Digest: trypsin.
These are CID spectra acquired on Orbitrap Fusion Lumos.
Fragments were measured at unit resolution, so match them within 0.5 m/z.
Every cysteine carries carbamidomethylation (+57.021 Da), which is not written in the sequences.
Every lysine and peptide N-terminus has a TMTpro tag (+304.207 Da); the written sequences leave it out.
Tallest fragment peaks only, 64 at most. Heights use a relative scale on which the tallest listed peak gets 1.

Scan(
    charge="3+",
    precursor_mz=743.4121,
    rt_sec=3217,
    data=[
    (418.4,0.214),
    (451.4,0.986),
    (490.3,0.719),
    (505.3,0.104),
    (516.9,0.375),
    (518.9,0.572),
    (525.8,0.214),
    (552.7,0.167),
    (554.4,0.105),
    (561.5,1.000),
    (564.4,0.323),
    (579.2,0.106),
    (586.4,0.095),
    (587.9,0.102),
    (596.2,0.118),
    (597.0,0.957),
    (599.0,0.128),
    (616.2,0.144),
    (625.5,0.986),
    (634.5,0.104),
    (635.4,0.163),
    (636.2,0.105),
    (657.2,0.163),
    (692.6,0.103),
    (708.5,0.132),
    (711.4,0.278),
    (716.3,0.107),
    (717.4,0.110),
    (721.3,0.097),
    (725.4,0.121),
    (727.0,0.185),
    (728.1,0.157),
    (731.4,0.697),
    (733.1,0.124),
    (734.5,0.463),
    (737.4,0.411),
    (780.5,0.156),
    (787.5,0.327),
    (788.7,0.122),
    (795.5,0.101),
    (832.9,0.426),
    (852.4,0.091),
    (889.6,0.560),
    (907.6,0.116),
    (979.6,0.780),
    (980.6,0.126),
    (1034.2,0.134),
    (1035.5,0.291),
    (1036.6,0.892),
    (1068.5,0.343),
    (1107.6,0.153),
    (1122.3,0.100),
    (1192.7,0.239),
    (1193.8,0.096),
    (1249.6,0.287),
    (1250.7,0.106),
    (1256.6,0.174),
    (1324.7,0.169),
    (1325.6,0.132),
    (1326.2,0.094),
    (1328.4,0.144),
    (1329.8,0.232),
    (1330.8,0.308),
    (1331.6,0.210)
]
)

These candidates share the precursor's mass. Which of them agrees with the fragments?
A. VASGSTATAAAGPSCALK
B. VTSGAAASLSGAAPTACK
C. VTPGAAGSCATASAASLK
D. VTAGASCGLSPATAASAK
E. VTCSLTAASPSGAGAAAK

A.

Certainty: firm, 99%
Peak assignments: y1 +K at 451.4, y2 +L at 564.4, y3 +A at 635.4, y4 +C at 795.5, y7 +GPS at 1036.6, y7++ at 518.9, y8 +A at 1107.6, y8++ at 554.4, y12++ at 711.4, b9++ at 525.8, b10++ +A at 561.5, b11 +A at 1192.7, b11++ at 597.0, b14++ +GPS at 717.4, b16++ +CA at 832.9, b17++ +L at 889.6, b9-H2O++ at 516.9, b11-H2O++ at 587.9, b14-H2O++ at 708.5, y6++ or b8++ at 490.3, y10++ or b12++ at 625.5, y6 or b8 at 979.6, y10 or b12 at 1249.6, precursor-H2O+++ at 737.4, b11 iso1 at 1193.8